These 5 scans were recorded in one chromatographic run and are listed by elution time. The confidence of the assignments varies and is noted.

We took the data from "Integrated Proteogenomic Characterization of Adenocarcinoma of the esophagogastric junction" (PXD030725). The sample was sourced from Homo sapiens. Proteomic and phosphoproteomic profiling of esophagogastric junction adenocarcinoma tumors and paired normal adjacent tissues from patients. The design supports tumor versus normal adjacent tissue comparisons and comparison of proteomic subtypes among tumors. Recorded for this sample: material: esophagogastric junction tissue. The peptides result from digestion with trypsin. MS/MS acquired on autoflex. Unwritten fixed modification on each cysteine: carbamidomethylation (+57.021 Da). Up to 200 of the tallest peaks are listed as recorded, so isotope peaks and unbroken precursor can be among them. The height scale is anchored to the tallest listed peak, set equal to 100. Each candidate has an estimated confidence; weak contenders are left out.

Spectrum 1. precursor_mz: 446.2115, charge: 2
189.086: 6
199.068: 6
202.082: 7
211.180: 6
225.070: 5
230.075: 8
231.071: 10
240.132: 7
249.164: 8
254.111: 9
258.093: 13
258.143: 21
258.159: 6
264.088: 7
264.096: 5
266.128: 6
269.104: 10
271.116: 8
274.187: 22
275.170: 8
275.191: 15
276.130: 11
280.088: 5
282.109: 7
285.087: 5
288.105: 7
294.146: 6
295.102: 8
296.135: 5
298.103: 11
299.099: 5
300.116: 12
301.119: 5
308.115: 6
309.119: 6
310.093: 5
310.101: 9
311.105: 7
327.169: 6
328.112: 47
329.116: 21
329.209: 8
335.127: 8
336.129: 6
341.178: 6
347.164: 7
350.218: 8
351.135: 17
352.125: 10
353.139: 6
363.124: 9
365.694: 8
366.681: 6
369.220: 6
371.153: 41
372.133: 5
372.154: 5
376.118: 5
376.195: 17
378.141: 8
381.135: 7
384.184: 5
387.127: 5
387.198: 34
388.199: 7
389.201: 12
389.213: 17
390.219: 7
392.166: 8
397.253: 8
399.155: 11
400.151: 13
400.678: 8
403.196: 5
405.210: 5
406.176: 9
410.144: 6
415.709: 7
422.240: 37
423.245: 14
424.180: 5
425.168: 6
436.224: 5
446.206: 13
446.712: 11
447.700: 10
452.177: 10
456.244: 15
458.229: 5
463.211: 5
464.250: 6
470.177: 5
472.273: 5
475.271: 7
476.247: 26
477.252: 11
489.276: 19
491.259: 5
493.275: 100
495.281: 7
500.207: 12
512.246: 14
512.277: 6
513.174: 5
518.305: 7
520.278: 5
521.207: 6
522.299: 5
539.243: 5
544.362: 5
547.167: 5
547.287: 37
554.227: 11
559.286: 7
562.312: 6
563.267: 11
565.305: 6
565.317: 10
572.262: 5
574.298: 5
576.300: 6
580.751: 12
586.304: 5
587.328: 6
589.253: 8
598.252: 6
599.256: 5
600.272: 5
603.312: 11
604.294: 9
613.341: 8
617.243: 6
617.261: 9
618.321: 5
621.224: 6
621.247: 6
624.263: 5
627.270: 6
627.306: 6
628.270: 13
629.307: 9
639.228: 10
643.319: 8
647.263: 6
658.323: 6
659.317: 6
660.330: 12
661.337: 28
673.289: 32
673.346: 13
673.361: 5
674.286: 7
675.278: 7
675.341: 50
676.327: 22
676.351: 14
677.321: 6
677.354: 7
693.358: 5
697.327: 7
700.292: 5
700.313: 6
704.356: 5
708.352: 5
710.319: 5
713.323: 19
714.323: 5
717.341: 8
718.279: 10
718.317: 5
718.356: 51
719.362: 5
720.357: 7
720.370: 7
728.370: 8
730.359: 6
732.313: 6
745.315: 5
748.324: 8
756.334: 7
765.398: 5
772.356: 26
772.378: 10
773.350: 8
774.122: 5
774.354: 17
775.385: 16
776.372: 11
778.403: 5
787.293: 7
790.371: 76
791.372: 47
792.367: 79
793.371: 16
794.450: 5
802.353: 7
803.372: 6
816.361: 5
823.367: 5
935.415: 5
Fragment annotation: y2 +QK at 275.170; y3 +F at 422.240; y4 +A at 493.275; y6 +E(-h2o)A at 675.341; y7 +D at 790.371; b3 +TDE(-h2o) at 328.112; b4 +A at 399.155; b6 +AF at 617.261; b7 +Q at 745.315; y2-NH3 at 258.143; y3-NH3 at 405.210; y4-NH3 at 476.247; y5-NH3 at 547.287; y6-NH3 at 658.323; y7-H2O at 772.356; y7-NH3 at 773.350; b2-H2O at 199.068; b3-H2O at 310.101; b4-H2O at 381.135; b5-H2O at 452.177; a2 at 189.086; a3 at 300.116; a4 at 371.153; int. E(-h2o)AA at 254.111; int. DE(-h2o)A at 298.103; a3 iso1 at 301.119; b3 iso1 at 329.116; a4 iso1 at 372.154; y3 iso1 at 423.245; y4-NH3 iso1 at 477.252; y6 iso1 at 676.351; y6 iso2 at 677.354; y7 iso1 at 791.372
Peptide matches:
  TDE(-h2o)AAFQK (about even)
  TD(-h2o)EAAFQK (about even)
Organism: Homo sapiens
Precursor neutral mass: 890.408 Da

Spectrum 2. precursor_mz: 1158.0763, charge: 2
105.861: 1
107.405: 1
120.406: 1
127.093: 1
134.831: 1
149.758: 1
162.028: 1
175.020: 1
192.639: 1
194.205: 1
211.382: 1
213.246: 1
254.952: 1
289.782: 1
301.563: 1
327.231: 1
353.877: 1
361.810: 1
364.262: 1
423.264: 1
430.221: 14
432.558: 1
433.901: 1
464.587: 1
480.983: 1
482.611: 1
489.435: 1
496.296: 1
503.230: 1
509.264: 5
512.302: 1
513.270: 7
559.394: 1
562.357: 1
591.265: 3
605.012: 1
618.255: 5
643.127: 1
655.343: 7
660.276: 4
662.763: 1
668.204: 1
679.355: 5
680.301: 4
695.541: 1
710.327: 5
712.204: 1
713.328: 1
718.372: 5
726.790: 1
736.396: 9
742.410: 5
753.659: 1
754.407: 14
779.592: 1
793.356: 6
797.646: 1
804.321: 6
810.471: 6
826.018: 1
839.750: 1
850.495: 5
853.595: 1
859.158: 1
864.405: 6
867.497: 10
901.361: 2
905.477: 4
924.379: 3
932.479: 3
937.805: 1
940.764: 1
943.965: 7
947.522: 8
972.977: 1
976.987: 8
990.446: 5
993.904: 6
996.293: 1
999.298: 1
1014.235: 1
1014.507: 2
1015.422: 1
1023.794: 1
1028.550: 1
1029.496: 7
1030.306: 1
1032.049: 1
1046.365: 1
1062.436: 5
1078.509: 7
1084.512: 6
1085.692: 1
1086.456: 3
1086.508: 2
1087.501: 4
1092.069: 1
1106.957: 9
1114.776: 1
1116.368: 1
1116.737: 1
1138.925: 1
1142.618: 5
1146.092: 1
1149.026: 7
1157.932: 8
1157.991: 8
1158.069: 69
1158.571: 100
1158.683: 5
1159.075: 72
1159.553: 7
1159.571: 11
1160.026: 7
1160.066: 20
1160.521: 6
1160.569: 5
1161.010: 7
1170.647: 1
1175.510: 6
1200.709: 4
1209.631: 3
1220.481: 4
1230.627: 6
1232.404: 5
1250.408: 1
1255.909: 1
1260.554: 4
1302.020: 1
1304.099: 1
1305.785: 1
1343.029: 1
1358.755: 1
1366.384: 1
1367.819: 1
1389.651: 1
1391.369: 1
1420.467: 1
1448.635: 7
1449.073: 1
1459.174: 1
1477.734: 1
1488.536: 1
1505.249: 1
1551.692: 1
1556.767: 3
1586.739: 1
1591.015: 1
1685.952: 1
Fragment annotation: none made
Peptide matches: no peptide assigned
Precursor neutral mass: 2314.138 Da

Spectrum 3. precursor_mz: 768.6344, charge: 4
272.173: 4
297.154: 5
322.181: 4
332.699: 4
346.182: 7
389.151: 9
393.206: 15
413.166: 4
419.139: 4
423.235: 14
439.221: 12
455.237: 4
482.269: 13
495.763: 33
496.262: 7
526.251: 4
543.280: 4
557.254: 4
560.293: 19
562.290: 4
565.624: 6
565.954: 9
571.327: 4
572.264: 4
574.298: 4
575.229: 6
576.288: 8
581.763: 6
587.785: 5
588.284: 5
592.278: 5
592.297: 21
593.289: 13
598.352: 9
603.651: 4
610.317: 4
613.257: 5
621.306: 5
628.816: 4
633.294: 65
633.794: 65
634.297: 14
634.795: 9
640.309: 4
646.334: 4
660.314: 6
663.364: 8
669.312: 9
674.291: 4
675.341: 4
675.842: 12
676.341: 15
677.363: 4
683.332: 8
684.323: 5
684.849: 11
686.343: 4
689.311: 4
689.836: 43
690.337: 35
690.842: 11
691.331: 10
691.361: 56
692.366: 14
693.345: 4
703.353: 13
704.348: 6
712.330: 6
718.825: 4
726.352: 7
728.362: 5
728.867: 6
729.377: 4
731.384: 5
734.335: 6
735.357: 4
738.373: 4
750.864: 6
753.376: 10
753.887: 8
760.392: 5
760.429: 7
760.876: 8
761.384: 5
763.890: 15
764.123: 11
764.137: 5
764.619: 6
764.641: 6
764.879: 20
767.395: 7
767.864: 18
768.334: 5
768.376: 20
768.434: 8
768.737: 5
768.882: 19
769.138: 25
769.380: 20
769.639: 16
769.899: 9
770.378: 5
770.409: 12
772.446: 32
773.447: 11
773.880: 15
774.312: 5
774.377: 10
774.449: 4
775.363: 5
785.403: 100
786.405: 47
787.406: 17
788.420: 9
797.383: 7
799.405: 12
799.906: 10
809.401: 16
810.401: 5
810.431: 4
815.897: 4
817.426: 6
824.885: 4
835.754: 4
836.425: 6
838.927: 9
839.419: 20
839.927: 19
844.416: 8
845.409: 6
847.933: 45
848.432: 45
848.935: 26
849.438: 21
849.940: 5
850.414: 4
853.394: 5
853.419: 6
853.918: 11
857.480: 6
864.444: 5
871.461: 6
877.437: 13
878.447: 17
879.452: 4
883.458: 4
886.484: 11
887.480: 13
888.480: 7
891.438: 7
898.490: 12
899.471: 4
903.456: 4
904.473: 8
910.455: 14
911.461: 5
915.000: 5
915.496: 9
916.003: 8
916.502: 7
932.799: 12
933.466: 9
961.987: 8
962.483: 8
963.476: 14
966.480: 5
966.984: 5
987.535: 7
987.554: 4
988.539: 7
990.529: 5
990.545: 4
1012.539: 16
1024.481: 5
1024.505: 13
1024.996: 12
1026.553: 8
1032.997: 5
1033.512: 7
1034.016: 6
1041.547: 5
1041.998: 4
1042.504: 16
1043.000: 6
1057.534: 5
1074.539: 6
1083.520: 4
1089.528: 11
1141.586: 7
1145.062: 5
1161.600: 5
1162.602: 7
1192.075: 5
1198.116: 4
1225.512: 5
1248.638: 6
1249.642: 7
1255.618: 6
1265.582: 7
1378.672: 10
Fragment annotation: y6 at 772.446; y7 +N(deam) at 887.480; y8 +T at 988.539; y10 +SS at 1162.602; y11 +S at 1249.642; y13 2+ +GV at 703.353; y14 2+ +T at 753.887; y15 2+ +L at 810.431; y17 2+ +PL at 915.496; y19 2+ +HD at 1041.547; y22 2+ +NAQ at 1198.116; y25 3+ +CLQ at 932.799; b19 2+ at 1042.504; y9-H2O at 1057.534; b3-NH3 at 419.139; b10-NH3 at 1225.512; b10-NH3 2+ at 613.257; b15-H2O 2+ at 853.419; b15-NH3 2+ at 853.918; b16-NH3 2+ at 903.456; b19-H2O 2+ at 1033.512; precursor-H2O 4+ at 764.123; y6 iso1 at 773.447; y7 iso1 at 888.480; y17 2+ iso1 at 916.003; y17 2+ iso2 at 916.502; b19-H2O 2+ iso1 at 1034.016; b19 2+ iso1 at 1043.000
Peptide matches:
  QFCLQNAQHDPLLTGVSSSTN(deam)PFRPQK (more likely than not)
Precursor neutral mass: 3070.508 Da

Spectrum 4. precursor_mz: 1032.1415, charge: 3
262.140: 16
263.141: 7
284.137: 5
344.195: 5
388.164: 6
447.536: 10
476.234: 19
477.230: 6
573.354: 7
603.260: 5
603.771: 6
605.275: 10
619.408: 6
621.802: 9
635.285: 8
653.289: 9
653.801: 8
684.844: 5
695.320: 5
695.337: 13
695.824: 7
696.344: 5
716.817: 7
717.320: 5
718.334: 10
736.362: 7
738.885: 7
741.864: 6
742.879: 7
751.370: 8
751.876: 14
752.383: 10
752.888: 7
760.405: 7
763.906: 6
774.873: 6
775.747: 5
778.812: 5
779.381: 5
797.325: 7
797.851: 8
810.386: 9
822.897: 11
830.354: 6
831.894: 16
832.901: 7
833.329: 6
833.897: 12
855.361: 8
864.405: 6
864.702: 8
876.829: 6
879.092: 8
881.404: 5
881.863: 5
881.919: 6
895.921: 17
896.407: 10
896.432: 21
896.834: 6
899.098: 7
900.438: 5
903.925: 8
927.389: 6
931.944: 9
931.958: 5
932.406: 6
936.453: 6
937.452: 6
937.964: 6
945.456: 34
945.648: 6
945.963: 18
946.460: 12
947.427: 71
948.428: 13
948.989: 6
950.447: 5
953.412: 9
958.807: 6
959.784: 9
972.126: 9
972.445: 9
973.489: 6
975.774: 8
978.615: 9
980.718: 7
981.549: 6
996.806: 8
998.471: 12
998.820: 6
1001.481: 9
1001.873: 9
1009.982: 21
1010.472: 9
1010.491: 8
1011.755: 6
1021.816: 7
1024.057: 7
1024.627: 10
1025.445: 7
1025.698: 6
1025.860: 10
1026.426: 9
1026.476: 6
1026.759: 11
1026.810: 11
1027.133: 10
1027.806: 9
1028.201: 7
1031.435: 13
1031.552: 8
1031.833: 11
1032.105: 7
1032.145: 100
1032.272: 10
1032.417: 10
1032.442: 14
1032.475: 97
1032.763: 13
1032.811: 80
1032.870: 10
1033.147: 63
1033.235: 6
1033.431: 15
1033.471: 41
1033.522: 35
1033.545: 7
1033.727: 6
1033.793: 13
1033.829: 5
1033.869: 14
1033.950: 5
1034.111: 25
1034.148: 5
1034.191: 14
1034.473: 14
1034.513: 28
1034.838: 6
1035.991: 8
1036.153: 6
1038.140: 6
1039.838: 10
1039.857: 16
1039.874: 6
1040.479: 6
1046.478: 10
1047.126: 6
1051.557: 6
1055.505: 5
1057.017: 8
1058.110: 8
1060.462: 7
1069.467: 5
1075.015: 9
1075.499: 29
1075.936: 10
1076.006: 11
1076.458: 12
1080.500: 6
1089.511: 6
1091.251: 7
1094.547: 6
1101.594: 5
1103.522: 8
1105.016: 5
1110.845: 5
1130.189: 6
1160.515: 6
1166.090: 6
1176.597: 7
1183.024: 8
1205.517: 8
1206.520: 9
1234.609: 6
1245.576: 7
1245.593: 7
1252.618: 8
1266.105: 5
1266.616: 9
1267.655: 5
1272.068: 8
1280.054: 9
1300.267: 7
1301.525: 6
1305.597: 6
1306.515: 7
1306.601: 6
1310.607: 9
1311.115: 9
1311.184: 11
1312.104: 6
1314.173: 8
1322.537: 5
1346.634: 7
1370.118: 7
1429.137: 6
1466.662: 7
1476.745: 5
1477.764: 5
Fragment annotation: y2 +DK at 262.140; y4 +DV at 476.234; y5 +E at 605.275; y8 +GDK(ac) at 947.427; y9 +E at 1076.458; y10 +E at 1205.517; y10 2+ at 603.260; y12 2+ +QV at 716.817; b12 2+ at 695.337; b13 2+ +L at 751.876; b14 2+ +C at 831.894; b15 2+ +Q at 895.921; b16 2+ +V at 945.456; b17 2+ +E at 1009.982; b20 2+ +EGD at 1160.515; b21 2+ +K(ac) at 1245.576; b11-H2O 2+ at 621.802; b13-H2O 2+ at 742.879; b14-H2O 2+ at 822.897; b16-H2O 2+ at 936.453; precursor-NH3 3+ at 1026.476; precursor 3+ at 1032.145; int. FPV at 344.195; int. CQV at 388.164; y2 iso1 at 263.141; y12 2+ iso1 at 717.320; b13 2+ iso1 at 752.383; b13 2+ iso2 at 752.888; b16 2+ iso1 at 945.963; b16 2+ iso2 at 946.460; y8 iso1 at 948.428; b17 2+ iso1 at 1010.491; precursor-NH3 3+ iso1 at 1026.810; y10 iso1 at 1206.520
Peptide matches:
  KFPVFNPATEEELCQVEEGDK(ac)EDVDK (about even)
Precursor neutral mass: 3093.403 Da

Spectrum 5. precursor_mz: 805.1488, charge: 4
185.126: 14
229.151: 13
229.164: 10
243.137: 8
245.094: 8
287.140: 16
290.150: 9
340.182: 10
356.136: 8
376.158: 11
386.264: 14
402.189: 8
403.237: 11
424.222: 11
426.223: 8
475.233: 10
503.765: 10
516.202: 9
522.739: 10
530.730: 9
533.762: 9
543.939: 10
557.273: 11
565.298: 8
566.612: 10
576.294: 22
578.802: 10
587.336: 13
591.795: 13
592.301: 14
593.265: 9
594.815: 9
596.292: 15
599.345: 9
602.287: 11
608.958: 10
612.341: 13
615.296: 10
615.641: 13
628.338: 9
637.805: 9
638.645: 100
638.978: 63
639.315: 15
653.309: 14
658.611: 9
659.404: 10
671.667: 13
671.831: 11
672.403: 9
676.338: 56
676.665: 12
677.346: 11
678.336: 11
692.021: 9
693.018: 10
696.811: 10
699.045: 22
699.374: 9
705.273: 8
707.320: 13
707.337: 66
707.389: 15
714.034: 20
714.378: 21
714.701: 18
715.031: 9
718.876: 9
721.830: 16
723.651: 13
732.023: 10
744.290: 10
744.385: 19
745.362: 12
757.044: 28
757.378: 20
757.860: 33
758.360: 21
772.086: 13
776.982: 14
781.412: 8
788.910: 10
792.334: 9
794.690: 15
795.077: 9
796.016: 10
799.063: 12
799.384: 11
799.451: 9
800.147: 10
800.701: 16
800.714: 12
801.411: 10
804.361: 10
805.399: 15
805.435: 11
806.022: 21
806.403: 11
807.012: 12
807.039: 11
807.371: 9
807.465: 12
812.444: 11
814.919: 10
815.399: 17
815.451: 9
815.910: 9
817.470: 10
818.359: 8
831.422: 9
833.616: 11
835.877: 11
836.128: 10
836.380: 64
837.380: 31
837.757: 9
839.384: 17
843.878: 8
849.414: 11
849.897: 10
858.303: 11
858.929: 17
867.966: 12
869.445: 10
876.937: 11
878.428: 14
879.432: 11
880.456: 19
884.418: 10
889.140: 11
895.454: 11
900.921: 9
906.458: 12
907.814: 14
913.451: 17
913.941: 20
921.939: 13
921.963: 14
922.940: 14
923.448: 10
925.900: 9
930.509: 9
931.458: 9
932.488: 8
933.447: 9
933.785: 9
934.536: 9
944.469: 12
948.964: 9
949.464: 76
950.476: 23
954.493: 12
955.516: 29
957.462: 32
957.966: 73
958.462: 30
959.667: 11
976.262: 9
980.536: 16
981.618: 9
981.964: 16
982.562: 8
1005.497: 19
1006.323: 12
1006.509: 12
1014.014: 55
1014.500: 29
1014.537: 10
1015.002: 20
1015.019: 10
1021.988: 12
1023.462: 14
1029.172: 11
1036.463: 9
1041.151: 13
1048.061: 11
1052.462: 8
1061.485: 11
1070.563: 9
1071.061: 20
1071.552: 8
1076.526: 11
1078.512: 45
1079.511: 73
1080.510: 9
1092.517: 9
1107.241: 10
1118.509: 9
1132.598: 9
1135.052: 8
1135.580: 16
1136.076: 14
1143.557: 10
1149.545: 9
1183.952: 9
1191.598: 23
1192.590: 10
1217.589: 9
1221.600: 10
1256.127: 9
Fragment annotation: y5 at 576.294; y6 +M at 707.337; y7 +E at 836.380; y8 +L at 949.464; y8 2+ at 475.233; y9 +E at 1078.512; y10 +L at 1191.598; y10 2+ at 596.292; b14 2+ at 757.860; b17 2+ +ISQ at 921.939; b18 2+ +A at 957.462; b18 3+ at 638.645; b19 2+ +L at 1014.014; b19 3+ at 676.338; b20 2+ +L at 1070.563; b20 3+ at 714.034; b21 2+ +E at 1135.052; b21 3+ at 757.044; b23 2+ +LE at 1256.127; b23 3+ at 837.757; y7-H2O at 818.359; y8-H2O at 931.458; y9-NH3 at 1061.485; b10-H2O at 1076.526; b16-NH3 2+ at 849.414; b18-NH3 2+ at 948.964; b19-NH3 2+ at 1005.497; int. PDEFES at 705.273; b18 3+ iso1 at 638.978; b18 3+ iso2 at 639.315; b21 3+ iso1 at 757.378; b14 2+ iso1 at 758.360; y7 iso1 at 837.380; y8 iso1 at 950.476; b20 2+ iso1 at 1071.061
Peptide matches:
  VKPNGEKPDEFESGISQALLELEMNSDLK (highly likely)
Bond coverage: 9 of 28
Organism: Homo sapiens
Precursor neutral mass: 3216.566 Da
Termini: one end was not made by the enzyme